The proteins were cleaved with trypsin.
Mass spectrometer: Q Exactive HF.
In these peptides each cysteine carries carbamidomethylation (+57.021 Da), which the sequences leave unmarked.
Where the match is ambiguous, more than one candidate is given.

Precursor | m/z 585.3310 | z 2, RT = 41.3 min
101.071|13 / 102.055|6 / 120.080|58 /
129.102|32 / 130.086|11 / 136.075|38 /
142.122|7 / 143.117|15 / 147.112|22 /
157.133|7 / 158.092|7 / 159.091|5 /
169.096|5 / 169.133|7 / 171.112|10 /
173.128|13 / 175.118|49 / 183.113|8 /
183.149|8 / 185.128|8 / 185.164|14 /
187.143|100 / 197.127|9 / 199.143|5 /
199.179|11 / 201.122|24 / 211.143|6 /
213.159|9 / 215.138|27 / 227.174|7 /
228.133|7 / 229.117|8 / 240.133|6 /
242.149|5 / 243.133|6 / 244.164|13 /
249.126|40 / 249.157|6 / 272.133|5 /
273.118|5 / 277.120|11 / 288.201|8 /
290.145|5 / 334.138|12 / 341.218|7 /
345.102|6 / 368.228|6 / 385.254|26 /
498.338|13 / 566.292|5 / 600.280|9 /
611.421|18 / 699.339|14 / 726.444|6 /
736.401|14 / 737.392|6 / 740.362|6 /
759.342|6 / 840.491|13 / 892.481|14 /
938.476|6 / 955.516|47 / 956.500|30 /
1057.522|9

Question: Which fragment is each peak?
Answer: {"175.118": "y(1)", "288.201": "y(2)", "385.254": "y(3)", "498.338": "y(4)", "611.421": "y(5)", "726.444": "y(6)", "840.491": "y(7)", "955.516": "y(8)", "215.138": "b(2)", "158.092": "y(1)-NH3", "368.228": "y(3)-NH3", "197.127": "b(2)-H2O", "187.143": "a(2)", "345.102": "int DND"}

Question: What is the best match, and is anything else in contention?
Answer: TIDNDIIPIR (prob. 99%)

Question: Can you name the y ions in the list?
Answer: y1, y2, y3, y4, y5, y6, y7 and y8.

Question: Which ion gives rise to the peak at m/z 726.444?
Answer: The peak at m/z 726.444 is y(6): the last 6 residues (DIIPIR), charge 1+.

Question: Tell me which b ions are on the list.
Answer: b2.